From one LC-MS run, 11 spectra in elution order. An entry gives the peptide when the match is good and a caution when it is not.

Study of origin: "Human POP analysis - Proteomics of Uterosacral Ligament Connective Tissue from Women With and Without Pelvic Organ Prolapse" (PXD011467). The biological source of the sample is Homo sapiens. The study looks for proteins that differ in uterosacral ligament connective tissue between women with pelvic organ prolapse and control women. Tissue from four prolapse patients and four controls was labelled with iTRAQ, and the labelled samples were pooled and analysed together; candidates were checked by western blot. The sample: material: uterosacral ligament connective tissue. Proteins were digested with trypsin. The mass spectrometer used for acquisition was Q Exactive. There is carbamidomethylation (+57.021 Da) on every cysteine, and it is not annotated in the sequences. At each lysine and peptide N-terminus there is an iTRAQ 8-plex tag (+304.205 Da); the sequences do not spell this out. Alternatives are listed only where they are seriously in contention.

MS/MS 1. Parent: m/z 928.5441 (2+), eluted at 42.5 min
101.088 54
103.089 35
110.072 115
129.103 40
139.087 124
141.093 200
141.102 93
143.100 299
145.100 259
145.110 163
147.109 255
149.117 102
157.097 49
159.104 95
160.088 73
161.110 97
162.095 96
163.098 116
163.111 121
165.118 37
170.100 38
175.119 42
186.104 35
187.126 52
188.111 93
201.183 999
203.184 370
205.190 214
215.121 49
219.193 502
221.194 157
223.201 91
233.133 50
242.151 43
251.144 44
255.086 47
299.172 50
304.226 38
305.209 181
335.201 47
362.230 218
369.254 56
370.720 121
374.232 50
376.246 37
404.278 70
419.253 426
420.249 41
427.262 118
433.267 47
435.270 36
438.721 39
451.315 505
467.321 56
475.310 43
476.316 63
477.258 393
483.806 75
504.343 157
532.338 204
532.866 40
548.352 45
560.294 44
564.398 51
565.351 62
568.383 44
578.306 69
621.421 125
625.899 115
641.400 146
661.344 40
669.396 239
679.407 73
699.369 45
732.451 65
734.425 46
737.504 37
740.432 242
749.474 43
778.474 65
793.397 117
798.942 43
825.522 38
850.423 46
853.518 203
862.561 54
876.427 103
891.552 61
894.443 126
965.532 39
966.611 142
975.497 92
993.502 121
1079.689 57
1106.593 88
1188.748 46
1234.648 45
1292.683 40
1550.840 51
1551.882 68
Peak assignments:
  305.21 tag ion
  362.23 b1
  451.32 y1
  477.26 b2
  560.29 b3-18
  564.40 y2
  578.31 b3
  621.42 y3
  661.34 b4-18
  732.45 y4-17
  749.47 y4
  793.40 b5
  862.56 y5
  876.43 b6-18
  894.44 b6
  975.50 b7-18
  993.50 b7
  1106.59 b8
  1234.65 b9
Best match: GDTTNTVLQGLK with an M+1 precursor
Estimated confidence: 99%
Elemental formula: C66[13C]14H139N21[15N]2O26 | Explained intensity: 21% | Precursor neutral mass: 1855.074 Da (M+1 peak)

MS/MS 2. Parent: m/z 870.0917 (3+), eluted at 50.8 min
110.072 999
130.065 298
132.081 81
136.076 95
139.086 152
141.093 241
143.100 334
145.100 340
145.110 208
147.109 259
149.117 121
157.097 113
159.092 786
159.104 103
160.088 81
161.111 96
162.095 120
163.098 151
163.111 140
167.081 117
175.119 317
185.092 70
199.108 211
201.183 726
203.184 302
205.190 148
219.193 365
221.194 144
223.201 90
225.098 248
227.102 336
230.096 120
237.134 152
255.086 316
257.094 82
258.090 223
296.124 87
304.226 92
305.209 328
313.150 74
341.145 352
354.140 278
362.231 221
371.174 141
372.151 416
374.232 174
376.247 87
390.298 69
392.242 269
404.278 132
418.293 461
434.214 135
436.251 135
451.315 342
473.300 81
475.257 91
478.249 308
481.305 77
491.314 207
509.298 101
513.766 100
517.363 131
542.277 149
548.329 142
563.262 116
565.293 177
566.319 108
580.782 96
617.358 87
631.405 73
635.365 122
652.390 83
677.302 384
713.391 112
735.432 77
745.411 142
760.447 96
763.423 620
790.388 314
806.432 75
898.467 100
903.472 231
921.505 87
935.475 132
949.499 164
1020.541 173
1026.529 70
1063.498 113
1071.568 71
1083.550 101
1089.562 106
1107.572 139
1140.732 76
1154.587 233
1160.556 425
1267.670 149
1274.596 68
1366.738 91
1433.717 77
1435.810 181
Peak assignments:
  159.09 imm(W)
  175.12 y1
  305.21 tag ion
  341.15 internal PEN
  371.17 internal PCL
  392.24 b1
  434.21 y3
  473.30 b2-18
  491.31 b2
  548.33 b3
  563.26 y4
  580.78 y9^2+
  617.36 b4-18
  635.37 b4
  677.30 y5
  735.43 a5
  745.41 b5-18
  763.42 b5
  790.39 y6
  903.47 y7
  921.51 a6
  949.50 b6
  1020.54 b7
  1063.50 y8
  1089.56 b8-18
  1107.57 b8
  1160.56 y9
  1274.60 y10
Best match: SVGSQWASPENPCLINECVR with an M+1 precursor
Estimated confidence: 99%
Elemental formula: C103[13C]7H175N32[15N]O36S2 | Explained intensity: 32% | Precursor neutral mass: 2607.253 Da (M+1 peak)

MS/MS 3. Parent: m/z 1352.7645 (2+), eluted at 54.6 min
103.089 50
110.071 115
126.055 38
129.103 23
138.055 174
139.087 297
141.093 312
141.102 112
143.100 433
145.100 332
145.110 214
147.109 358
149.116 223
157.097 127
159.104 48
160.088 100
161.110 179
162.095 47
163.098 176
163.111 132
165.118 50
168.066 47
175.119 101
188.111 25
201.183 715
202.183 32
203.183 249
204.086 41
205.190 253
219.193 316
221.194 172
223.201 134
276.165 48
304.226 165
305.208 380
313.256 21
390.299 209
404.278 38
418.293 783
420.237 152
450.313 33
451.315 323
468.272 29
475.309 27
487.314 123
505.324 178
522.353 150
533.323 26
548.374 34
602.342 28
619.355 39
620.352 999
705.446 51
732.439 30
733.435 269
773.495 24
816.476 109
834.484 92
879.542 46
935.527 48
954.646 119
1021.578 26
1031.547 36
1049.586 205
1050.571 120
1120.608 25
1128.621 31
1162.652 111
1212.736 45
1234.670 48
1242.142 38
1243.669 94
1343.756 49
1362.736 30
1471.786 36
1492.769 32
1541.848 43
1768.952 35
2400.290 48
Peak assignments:
  305.21 tag ion
  390.30 a1
  418.29 b1
  451.32 y1
  487.31 b2-18
  505.32 b2
  522.35 y2
  602.34 b3-18
  620.35 b3
  705.45 a4
  733.44 b4
  816.48 b5-18
  834.48 b5
  935.53 b6
  954.65 y3
  1021.58 a7
  1031.55 b7-18
  1049.59 b7
  1162.65 b8
  1212.74 y5
  1343.76 p-17^2+
  1362.74 b10
  1541.85 y8
Best match: ISDLTTNLAEEEEKAK with an M+1 precursor
Estimated confidence: 99%
Elemental formula: C96[13C]21H199N28[15N]3O40 | Explained intensity: 39% | Precursor neutral mass: 2703.514 Da (M+1 peak)

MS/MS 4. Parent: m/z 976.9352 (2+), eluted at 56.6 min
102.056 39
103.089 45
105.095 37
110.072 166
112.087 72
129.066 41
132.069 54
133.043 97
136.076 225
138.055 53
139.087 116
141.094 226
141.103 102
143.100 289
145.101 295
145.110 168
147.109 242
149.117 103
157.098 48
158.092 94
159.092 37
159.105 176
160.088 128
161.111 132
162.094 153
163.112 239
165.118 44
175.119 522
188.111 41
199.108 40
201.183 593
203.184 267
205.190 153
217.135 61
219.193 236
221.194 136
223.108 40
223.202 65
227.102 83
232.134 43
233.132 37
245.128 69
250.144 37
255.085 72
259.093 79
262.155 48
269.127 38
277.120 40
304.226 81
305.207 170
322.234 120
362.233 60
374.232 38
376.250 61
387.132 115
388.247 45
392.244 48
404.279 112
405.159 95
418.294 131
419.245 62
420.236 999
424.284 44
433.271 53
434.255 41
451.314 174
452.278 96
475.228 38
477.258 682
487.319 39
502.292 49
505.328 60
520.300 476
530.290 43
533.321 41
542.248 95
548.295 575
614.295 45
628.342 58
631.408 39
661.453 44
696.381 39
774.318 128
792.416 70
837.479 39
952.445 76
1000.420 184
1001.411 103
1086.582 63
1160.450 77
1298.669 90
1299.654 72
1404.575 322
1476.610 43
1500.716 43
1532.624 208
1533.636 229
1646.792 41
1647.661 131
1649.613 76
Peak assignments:
  102.06 imm(E)
  112.09 imm(R-17)
  133.04 imm(C(cam))
  136.08 imm(Y)
  158.09 y1-17
  175.12 y1
  387.13 internal CPE
  392.24 a1
  405.16 internal PFC
  420.24 b1
  477.26 b2
  520.30 a3
  530.29 b3-18
  548.30 b3
  614.30 y4
  774.32 y5
  792.42 b5
  952.45 b6
  1000.42 y7
  1160.45 y8
  1404.58 y10
  1532.62 y12
  1533.64 y12 13C
Best match: DGAPFCPECYFER with an M+1 precursor
Estimated confidence: 99%
Elemental formula: C79[13C]7H122N21[15N]O26S2 | Explained intensity: 42% | Precursor neutral mass: 1951.856 Da (M+1 peak)

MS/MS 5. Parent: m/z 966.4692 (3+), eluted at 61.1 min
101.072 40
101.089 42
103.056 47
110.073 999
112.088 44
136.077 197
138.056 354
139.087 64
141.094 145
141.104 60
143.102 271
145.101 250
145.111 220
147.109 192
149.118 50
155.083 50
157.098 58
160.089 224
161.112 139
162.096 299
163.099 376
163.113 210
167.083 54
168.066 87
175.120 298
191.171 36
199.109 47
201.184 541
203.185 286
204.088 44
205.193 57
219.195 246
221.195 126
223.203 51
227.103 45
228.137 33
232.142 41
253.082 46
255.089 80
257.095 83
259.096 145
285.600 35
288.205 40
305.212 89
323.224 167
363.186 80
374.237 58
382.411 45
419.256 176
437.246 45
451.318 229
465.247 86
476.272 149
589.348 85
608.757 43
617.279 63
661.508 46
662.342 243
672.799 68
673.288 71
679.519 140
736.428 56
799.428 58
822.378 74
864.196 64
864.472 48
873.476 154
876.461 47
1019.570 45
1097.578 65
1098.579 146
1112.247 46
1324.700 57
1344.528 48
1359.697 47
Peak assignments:
  101.07 imm(Q)
  110.07 imm(H)
  112.09 imm(R-17)
  175.12 y1
  232.14 y2
  363.19 y3
  419.26 b1
  437.25 y7^2+
  476.27 b2
  589.35 y5
  608.76 b8^2+
  662.34 b4
  672.80 b9^2+
  736.43 y6
  822.38 b5
  873.48 y7
  1097.58 y9
  1098.58 y9 13C
  1324.70 y11
Best match: NGADCPCHQLDNLSHHFLIMGR with an M+1 precursor
Estimated confidence: 85%
Elemental formula: C115[13C]7H190N39[15N]O36S3 | Explained intensity: 30% | Precursor neutral mass: 2896.386 Da (M+1 peak)

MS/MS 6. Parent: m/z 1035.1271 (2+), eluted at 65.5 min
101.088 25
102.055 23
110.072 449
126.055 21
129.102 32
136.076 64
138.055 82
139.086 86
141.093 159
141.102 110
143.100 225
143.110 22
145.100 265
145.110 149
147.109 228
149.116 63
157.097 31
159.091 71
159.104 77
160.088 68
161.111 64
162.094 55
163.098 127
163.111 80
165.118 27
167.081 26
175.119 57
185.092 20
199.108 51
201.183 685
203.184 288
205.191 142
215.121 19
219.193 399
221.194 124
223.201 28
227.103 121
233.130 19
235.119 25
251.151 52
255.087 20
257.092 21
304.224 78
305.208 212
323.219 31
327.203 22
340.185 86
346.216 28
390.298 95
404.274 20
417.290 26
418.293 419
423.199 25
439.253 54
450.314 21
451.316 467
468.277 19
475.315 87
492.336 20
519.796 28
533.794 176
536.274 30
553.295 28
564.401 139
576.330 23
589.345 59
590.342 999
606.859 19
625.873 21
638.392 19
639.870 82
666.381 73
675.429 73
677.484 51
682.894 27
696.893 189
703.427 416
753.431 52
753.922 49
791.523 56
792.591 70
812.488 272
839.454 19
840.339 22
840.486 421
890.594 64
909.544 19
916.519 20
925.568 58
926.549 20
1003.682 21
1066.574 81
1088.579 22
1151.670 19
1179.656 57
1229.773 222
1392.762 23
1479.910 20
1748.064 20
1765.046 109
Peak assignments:
  110.07 imm(H)
  199.11 internal PQ(+0.98)-28
  227.10 internal PQ(+0.98)
  235.12 internal HP
  251.15 internal LH
  305.21 tag ion
  327.20 internal IVN
  340.19 internal PQ(+0.98)I
  390.30 a1
  418.29 b1
  423.20 internal GDLH
  439.25 internal PQ(+0.98)IV
  451.32 y1
  475.32 b2
  533.79 b7^2+
  553.30 internal PQ(+0.98)IVN
  564.40 y2
  590.34 b3
  639.87 b9^2+
  666.38 internal PQ(+0.98)IVNL
  675.43 a4
  677.48 y3
  696.89 b10^2+
  703.43 b4
  753.43 b11^2+
  791.52 y4
  812.49 a5
  840.49 b5
  890.59 y5
  1003.68 y6
  1066.57 b7
  1151.67 a8
  1179.66 b8
  1229.77 y8
  1392.76 b10
  1479.91 y10
Best match: IGDLHPQ(+0.98)IVNLLK
Estimated confidence: 98%
Elemental formula: C81[13C]14H161N23[15N]2O25 | Explained intensity: 54% | Precursor neutral mass: 2068.240 Da

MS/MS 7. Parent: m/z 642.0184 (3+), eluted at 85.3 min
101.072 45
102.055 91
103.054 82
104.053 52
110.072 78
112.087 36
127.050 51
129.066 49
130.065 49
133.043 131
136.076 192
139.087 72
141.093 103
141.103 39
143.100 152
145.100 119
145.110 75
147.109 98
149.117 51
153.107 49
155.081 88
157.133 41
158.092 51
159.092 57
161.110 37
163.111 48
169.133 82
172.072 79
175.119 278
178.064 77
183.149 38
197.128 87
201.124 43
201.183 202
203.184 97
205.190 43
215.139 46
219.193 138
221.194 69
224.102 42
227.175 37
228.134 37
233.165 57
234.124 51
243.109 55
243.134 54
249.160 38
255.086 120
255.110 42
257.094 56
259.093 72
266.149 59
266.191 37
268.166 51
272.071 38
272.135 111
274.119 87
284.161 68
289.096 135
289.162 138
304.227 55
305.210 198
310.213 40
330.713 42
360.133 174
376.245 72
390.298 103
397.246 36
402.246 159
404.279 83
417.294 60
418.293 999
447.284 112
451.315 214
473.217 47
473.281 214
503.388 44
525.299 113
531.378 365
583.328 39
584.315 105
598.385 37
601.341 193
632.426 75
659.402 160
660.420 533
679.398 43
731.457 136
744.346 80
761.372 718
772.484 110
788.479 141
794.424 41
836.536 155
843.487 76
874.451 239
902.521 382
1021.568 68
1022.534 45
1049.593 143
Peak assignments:
  101.07 imm(Q)
  102.06 imm(E)
  112.09 imm(R-17)
  129.07 internal AG
  133.04 imm(C(cam))
  158.09 y1-17
  172.07 internal GN
  175.12 y1
  215.14 internal LE-28
  228.13 internal LN
  243.11 internal AGN
  243.13 internal LE
  272.14 y2-17
  274.12 internal IC
  289.10 internal CQ
  289.16 y2
  305.21 tag ion
  360.13 internal CQA
  390.30 a1
  402.25 y3
  418.29 b1
  473.22 internal ICQA
  473.28 y4
  503.39 a2
  531.38 b2
  584.32 y5-17
  601.34 y5
  632.43 a3
  660.42 b3
  731.46 b4
  744.35 y6-17
  761.37 y6
  788.48 b5
  874.45 y7
  902.52 b6
  1049.59 b7
Best match: LLEAGNFICQALNR with an M+1 precursor
Estimated confidence: 99%
Elemental formula: C77[13C]7H139N24[15N]O24S | Explained intensity: 58% | Precursor neutral mass: 1923.033 Da (M+1 peak)

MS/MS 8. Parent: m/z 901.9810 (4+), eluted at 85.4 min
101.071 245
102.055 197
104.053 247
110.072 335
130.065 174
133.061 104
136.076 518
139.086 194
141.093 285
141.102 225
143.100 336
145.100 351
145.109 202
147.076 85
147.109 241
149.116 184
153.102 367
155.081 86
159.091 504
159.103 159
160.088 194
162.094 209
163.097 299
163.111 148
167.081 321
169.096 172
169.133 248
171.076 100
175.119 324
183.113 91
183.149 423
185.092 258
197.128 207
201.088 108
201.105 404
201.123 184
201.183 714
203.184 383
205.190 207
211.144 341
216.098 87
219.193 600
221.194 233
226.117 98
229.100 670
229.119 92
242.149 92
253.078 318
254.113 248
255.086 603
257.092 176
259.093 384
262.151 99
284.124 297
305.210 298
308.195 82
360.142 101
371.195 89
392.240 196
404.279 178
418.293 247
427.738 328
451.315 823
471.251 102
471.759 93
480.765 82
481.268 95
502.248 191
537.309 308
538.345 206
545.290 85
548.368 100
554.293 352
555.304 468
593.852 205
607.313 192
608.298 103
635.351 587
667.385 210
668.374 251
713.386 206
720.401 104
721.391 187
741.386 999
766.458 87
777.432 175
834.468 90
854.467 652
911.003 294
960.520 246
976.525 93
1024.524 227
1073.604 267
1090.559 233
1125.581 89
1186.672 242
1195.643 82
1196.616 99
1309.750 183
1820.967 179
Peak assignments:
  102.06 imm(E)
  104.05 imm(M)
  136.08 imm(Y)
  159.09 imm(W)
  175.12 y1
  262.15 y2
  305.21 tag ion
  308.20 internal PLP
  360.14 internal PMM
  392.24 b1
  555.30 b2
  635.35 y5
  713.39 a3
  741.39 b3
  777.43 y10^2+
  854.47 b4
  911.00 y13^2+
  976.53 y14^2+
  1024.52 b6-18
  1090.56 y16^2+
  1125.58 b7-18
  1195.64 y18^2+
  1196.62 b8-18
Best match: SYWLSTTAPLPMMPVAEDEIKPYISR with an M+1 precursor
Estimated confidence: 90%
Elemental formula: C151[13C]14H259N37[15N]2O46S2 | Explained intensity: 27% | Precursor neutral mass: 3603.895 Da (M+1 peak)

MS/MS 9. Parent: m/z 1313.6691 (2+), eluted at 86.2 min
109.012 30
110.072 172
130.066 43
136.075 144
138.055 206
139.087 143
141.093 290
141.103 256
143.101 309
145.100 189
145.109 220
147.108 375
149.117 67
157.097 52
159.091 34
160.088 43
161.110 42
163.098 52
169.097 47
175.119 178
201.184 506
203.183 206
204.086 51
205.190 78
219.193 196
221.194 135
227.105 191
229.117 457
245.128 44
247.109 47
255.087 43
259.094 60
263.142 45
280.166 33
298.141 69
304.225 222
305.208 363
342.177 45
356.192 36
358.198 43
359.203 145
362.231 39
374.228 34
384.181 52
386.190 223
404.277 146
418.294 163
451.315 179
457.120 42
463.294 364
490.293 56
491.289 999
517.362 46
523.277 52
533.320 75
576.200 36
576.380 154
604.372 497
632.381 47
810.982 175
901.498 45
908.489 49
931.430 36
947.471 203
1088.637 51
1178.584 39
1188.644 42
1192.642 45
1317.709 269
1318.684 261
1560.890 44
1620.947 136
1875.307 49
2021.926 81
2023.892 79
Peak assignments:
  136.08 imm(Y)
  159.09 imm(W)
  175.12 y1
  245.13 y2-17
  298.14 internal PAE
  342.18 y3-17
  359.20 y3
  463.29 a1
  491.29 b1
  576.38 a2
  604.37 b2
  901.50 b5
  947.47 y8
  1317.71 y12
  2021.93 y18
Best match: WLPAEYEDGLSLPFGWTPSR with an M+1 precursor
Estimated confidence: 80%
Precursor neutral mass: 2625.324 Da (M+1 peak)

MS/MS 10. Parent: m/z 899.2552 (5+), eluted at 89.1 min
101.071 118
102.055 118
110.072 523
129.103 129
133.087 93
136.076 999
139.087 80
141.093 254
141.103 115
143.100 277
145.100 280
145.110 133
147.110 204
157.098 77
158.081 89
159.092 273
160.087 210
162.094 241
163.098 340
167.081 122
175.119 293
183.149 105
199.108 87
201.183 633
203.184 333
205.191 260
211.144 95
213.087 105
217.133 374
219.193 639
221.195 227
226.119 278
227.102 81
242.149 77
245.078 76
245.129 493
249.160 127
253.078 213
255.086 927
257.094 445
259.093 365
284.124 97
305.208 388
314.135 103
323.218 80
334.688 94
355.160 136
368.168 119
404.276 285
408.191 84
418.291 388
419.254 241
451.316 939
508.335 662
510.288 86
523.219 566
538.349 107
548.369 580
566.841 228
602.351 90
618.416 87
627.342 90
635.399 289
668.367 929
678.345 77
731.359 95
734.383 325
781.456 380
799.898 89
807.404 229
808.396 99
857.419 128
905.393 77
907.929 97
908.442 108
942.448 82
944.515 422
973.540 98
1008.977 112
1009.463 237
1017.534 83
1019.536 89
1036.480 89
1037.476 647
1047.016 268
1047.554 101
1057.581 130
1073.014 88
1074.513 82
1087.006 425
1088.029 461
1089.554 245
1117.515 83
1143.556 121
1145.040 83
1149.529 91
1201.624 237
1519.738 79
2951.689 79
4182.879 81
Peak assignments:
  101.07 imm(Q)
  102.06 imm(E)
  110.07 imm(H)
  136.08 imm(Y)
  314.14 internal PDT
  334.69 y3^2+
  355.16 internal QEP
  408.19 internal PFY
  419.25 b1
  451.32 y1
  508.34 y2
  523.22 internal PFYD
  668.37 y3
  678.35 b3
  734.38 b10^2+
  781.46 y4
  799.90 b11^2+
  807.40 b4
  857.42 b12^2+
  907.93 b13^2+
  942.45 b14-18^2+
  944.52 y5
  1008.98 b15^2+
  1017.53 b6
  1037.48 b16^2+
  1047.02 y15^2+
  1057.58 y6
  1087.01 b17^2+
  1143.56 b18^2+
Best match: NMQEPIALHEMDTSN(+0.98)GVLLPFYDPDTSIIYLCGK with an M+1 precursor
Estimated confidence: 90%
Elemental formula: C186[13C]14H312N46[15N]2O62S3 | Explained intensity: 38% | Precursor neutral mass: 4491.240 Da (M+1 peak)

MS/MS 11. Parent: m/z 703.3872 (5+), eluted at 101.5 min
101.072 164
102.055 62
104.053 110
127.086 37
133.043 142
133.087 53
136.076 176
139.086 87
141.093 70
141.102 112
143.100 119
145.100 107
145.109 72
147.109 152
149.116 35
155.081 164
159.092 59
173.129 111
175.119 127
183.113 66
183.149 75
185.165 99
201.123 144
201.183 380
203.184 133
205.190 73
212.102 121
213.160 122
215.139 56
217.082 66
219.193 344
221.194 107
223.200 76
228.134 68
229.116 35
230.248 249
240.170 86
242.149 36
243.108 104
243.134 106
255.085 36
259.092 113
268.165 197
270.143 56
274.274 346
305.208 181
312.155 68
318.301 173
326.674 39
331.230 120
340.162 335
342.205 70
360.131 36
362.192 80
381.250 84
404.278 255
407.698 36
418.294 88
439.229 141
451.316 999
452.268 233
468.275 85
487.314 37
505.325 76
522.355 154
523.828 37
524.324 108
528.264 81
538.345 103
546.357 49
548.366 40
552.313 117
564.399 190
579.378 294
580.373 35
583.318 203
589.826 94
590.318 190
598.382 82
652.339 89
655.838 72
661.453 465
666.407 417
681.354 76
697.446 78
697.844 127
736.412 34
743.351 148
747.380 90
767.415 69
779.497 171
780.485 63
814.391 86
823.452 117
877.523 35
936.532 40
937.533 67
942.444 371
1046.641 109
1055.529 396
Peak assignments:
  101.07 imm(Q)
  102.06 imm(E)
  104.05 imm(M)
  133.04 imm(C(cam))
  268.17 internal PGI
  340.16 internal PNQ
  360.13 internal CAQ
  381.25 y5-18^2+
  439.23 internal PNQV
  451.32 y1
  505.33 y2-17
  522.36 y2
  523.83 y8^2+
  552.31 internal PNQVL
  579.38 y3
  583.32 b2
  666.41 y4
  681.35 internal PNQVLE
  743.35 b3
  779.50 y5
  814.39 b4
  942.44 b5
  1046.64 y8
  1055.53 b6
Best match: FMCAQLPNQVLESISIIDTPGILSGAK with an M+2 precursor
Estimated confidence: 90%
Elemental formula: C142[13C]14H260N38[15N]2O46S2 | Explained intensity: 37% | Precursor neutral mass: 3511.900 Da (M+2 peak)